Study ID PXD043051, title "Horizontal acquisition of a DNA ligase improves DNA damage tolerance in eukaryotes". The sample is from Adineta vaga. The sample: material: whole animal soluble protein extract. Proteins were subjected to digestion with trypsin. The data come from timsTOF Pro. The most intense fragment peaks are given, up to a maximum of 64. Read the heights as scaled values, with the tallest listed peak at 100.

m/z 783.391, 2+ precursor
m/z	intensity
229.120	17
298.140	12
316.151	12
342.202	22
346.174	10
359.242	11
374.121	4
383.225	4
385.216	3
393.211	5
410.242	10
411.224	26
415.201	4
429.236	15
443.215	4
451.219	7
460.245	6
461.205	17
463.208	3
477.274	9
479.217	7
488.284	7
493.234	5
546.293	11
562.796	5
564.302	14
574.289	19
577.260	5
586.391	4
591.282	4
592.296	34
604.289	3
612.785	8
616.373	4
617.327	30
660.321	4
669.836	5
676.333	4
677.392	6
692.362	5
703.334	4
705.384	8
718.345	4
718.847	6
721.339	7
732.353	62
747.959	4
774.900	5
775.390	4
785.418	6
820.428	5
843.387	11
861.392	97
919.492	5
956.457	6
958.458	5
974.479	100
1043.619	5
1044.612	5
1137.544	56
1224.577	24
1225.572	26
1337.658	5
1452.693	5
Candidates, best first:
* IDLSYLEDEELAR (prob. 0.50)
* LDLSYLEDEELAR (prob. 0.50)
Leucine and isoleucine cannot be told apart here.
Neutral mass: 1564.767 Da
Peaks accounted for (best match):
* 974.479 = y8
* 861.392 = y7
* 732.353 = y6
* 1137.544 = y9
* 592.296 = b5
* 617.327 = y5
* 1225.572 = y10 isotope
* 411.224 = b4-H2O
* 1224.577 = y10
* 342.202 = b3
* 574.289 = b5-H2O
* 229.120 = b2
* 429.236 = b4
* 564.302 = a5
* 298.140 = DLS-H2O internal
* 316.151 = DLS internal
* 359.242 = y3
* 843.387 = y7-H2O
* 477.274 = LSYL internal
* 705.384 = b6
* 612.785 = y10++
* 488.284 = y4
* 479.217 = DLSY internal
* 677.392 = a6
* 718.847 = y12-NH3++ isotope
* 956.457 = y8-H2O
* 1452.693 = y12
* 1337.658 = y11
* 374.121 = EDE internal
* 660.321 = y11-H2O++
* 718.345 = y12-NH3++
* 443.215 = EELA internal